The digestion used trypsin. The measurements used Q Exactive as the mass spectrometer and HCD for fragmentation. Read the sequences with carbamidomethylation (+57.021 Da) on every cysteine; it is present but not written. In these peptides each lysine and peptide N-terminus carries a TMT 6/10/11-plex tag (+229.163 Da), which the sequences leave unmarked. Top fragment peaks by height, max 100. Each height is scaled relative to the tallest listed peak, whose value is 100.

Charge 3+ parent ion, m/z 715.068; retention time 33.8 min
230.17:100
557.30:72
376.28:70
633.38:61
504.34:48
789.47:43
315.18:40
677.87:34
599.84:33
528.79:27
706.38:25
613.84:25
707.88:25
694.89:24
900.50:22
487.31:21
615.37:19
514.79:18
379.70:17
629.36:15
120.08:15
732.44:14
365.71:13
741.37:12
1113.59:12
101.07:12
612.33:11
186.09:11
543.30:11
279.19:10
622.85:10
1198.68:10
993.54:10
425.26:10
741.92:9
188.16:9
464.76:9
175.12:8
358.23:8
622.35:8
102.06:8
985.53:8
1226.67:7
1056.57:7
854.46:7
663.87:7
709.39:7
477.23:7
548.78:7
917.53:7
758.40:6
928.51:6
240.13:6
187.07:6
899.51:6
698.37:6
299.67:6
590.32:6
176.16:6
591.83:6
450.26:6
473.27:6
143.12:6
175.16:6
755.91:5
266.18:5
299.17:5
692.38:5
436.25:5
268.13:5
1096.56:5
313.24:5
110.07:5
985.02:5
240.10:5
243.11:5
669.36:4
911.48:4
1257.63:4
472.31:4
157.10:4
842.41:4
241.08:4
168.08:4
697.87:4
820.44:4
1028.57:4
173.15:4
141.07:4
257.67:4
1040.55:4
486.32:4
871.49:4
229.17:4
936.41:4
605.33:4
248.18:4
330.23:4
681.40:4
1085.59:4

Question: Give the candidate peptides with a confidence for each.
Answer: QRDELGQGLQGVEQK - near certain, 99%

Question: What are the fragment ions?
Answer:
230.17: whole tag
557.30: b8++
376.28: y1+
633.38: y3+
504.34: y2+
789.47: y5+
315.18: b3++
677.87: b10++
599.84: y9-NH3++
528.79: b7++
706.38: b11++
613.84: b9++
900.50: y6-NH3+
487.31: y2-NH3+
615.37: y3-H2O+
379.70: b4++
629.36: b3+
732.44: y4+
741.37: b4-NH3+
1113.59: b8+
101.07: immonium Q
612.33: b3-NH3+
186.09: int GQ
1198.68: a9+
464.76: b6++
358.23: b1+
102.06: immonium E
1226.67: b9+
1056.57: b7+
854.46: b5-NH3+
709.39: precursor-NH3+++
548.78: b8-NH3++
917.53: y6+
758.40: b4+
928.51: b6+
899.51: y6-H2O+
698.37: b11-NH3++ isotope
450.26: y6-H2O++
755.91: b12++
299.17: int LGQ
436.25: b5++
1096.56: b8-NH3+
243.11: int GQG
669.36: b10-NH3++
911.48: b6-NH3+
157.10: int GV
697.87: b11-NH3++
820.44: b13++
1028.57: a7+
257.67: b2++
486.32: y2-H2O+
871.49: b5+
605.33: b9-NH3++
330.23: a1+
1085.59: a8+
Probably mixed in: CSLCGEESFGTGSDHLR/3 at m/z 714.32, with y1+ 175.12, y3+ 425.26, b2+ 477.23, b3+ 590.32, y8+ 842.41, b6+ 936.41